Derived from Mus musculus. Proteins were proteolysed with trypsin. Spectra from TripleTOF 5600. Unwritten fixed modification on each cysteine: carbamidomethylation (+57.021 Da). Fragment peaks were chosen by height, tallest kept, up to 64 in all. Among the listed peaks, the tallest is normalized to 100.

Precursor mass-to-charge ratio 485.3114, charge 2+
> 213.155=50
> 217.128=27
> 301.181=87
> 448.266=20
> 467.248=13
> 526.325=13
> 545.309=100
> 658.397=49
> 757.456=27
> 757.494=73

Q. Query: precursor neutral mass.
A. From (m/z − 1.00728) × 2 we get 968.608 Da.

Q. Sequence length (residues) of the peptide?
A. It has 9 residues.

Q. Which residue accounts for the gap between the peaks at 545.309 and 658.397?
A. The spacing comes out at 113.088. That corresponds to leucine or isoleucine (L/I), residue mass 113.084.

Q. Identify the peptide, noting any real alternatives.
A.
1. LVVLPFPGK - 0.95

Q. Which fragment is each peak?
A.
* 301.181 = y3+
* 545.309 = y5+
* 658.397 = y6+
* 757.456 = y7+

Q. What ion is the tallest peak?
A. The peak at m/z 545.309 comes from y5+, that is, the last 5 residues (PFPGK), charge 1+.